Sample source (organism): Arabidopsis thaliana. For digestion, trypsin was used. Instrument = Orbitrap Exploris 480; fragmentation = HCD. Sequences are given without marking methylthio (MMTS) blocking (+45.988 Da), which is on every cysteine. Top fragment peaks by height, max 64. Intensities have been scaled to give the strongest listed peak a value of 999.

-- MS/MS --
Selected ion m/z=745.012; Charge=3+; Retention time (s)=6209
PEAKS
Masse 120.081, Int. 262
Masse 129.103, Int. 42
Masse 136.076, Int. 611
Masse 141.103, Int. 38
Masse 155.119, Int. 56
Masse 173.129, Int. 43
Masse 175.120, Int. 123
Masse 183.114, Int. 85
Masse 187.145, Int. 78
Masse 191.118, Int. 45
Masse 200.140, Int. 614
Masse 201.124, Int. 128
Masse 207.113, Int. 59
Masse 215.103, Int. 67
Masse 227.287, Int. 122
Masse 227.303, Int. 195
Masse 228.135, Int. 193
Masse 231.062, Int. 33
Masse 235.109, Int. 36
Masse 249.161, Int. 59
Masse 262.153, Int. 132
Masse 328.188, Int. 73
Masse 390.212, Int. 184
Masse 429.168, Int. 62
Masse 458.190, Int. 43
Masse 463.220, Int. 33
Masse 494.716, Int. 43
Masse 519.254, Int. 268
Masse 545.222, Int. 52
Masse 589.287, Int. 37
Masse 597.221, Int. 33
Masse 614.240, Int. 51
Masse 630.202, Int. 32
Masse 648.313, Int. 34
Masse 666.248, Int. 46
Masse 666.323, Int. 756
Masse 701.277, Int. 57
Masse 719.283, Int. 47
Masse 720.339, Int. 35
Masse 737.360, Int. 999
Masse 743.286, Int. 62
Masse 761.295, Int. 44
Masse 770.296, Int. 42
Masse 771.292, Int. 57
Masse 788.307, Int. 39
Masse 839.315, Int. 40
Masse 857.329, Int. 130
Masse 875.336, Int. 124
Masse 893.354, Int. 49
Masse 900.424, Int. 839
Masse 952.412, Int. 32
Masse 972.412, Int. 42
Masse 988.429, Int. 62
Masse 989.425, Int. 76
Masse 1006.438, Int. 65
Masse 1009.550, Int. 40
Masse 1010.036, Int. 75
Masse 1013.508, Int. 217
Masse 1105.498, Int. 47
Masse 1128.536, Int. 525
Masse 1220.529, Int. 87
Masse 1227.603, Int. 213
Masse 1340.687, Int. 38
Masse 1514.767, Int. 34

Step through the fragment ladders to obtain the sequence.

The precursor ion at m/z 745.012 carries charge 3+, so its neutral mass is 2232.014 Da.

Take water plus a proton (19.018) as the start and read the y series from the C-terminus:
y1 175.120: +156.102 = R
y2 262.153: +87.033 = S
y3 390.212: +128.059 = Q
y4 519.254: +129.042 = E
y5 666.323: +147.069 = F
y6 737.360: +71.037 = A
y7 900.424: +163.064 = Y
y8 1013.508: +113.084 = L/I
y9 1128.536: +115.028 = D
y10 1227.603: +99.067 = V
y11 1340.687: +113.084 = L/I
Beyond the last y ion, up to the whole peptide (MH+): 892.33 = an unresolved gap

Here is the b series, read from the N-terminus and starting from a proton (1.007):
b2 228.135: +227.128 = a gap that could be A + R, or L/I + N, or Q + V
b4 458.190: +230.055 = a mass that would fit D + D
b5 545.222: +87.032 = S
b7 719.283: +174.061 = a mass that would fit S + S
b9 893.354: +174.071 = a mass that would fit S + S
b10 1006.438: +113.084 = L/I
b11 1105.498: +99.060 = V
b12 1220.529: +115.031 = D

Reading, N- to C-terminus: [gap 227.128][gap 230.055]S[gap 174.061][gap 174.071]LVDLYAFEQSR (unresolved stretches are given as masses). Mass does not tell L from I, so L stands for either.

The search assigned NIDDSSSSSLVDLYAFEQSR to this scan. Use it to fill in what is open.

227.128: NI, 227.127 by calculation
230.055: DD, 230.054 by calculation
174.061: SS, 174.064 by calculation
174.071: SS, 174.064 by calculation
Whole peptide: calculated 2232.018 Da, measured 2232.014.

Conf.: firm, 99%
Fragment annotation: 175.120 (y1), 262.153 (y2), 390.212 (y3), 519.254 (y4), 666.323 (y5), 737.360 (y6), 900.424 (y7), 1013.508 (y8), 1128.536 (y9), 1227.603 (y10), 1340.687 (y11), 228.135 (b2), 458.190 (b4), 545.222 (b5), 719.283 (b7), 893.354 (b9), 1006.438 (b10), 1105.498 (b11), 1220.529 (b12), 648.313 (y5-18), 720.339 (y6-17), 614.240 (b6-18), 701.277 (b7-18), 788.307 (b8-18), 875.336 (b9-18), 988.429 (b10-18), 200.140 (a2), 173.129 (internal-SL-28), 183.114 (internal-SL-18), 201.124 (internal-SL), 207.113 (internal-YA-28), 215.103 (internal-VD), 231.062 (internal-DD), 235.109 (internal-YA), 328.188 (internal-LVD), 463.220 (internal-DLYA), 120.081 (Imm-F), 136.076 (Imm-Y), 989.425 (b10-18 iso1)